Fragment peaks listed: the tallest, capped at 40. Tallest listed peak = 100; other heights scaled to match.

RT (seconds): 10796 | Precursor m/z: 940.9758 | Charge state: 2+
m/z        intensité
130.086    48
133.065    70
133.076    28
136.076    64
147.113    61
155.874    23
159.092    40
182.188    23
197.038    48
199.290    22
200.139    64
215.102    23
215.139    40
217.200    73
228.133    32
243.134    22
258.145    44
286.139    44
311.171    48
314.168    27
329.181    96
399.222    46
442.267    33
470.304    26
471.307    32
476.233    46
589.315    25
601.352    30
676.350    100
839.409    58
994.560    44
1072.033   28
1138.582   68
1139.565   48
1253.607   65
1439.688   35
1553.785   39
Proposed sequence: AKELWDWLYSLEAEK (99%)
Calculated mass: 1879.9356 Da | Share of listed intensity explained: 58% | Organism: Danio rerio | Observed mass: 1879.937 Da | Stretches of unproven order: A1-K2, W7-L8, E12-E14
Explained peaks: 147.11 [y1], 476.23 [y4], 589.32 [y5], 676.35 [y6], 839.41 [y7], 1138.58 [y9], 1253.61 [y10], 1439.69 [y11], 200.14 [b2], 329.18 [b3], 442.27 [b4], 130.09 [y1-NH3], 258.15 [y2-H2O], 311.17 [b3-H2O], 215.14 [int(EL-CO)], 243.13 [int(EL)], 136.08 [imm. Y], 159.09 [imm. W]

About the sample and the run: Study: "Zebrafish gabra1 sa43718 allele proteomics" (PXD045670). Taxonomy: Danio rerio. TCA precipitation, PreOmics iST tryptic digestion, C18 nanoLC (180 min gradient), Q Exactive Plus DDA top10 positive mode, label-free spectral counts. Sample conditions: material: whole brain homogenate. Peptides were produced with trypsin as the protease.